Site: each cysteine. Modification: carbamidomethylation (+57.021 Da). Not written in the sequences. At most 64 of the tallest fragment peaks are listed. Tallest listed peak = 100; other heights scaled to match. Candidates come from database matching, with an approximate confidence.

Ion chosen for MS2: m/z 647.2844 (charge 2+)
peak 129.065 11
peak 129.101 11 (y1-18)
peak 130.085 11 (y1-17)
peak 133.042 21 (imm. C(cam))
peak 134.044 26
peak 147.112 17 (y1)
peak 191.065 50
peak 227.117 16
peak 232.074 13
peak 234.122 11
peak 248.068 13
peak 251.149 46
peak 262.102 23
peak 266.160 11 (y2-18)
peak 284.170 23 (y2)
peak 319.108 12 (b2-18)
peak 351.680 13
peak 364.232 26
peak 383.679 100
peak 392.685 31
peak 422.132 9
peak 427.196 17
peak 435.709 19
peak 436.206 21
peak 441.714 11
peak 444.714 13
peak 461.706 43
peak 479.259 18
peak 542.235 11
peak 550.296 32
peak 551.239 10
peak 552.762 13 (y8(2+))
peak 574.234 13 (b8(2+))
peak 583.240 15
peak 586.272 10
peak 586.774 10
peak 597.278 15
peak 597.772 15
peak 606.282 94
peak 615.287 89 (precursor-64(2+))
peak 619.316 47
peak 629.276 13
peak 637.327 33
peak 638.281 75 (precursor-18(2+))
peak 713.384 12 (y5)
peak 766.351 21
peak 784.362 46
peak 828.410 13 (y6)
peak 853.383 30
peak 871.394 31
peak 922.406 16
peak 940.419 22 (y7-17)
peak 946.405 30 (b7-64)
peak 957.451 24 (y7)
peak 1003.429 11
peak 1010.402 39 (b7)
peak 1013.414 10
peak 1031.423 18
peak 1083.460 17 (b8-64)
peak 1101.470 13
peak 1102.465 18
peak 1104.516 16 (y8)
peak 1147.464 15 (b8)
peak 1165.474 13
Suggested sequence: (+42.01)-M(+15.99)FEDRLCHK [probable]
Molecular formula: C54H84N16O17S2
Mass error: -7.7 ppm
Taxon: Schistosoma japonicum
Measured neutral mass: 1292.554 Da
Stretches of unproven order: R5-C7

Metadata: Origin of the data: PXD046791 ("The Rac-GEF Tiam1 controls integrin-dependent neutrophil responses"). In terms of species, the sample is from Mus musculus. Experimental condition: material: neutrophils; treatment: fMLP; bait GST-Rac1-G15A; extract: GST-Rac1-G15A pull-down, high-pH reversed-phase fractions. The digest was prepared with trypsin. These are HCD spectra acquired on Orbitrap Fusion Lumos.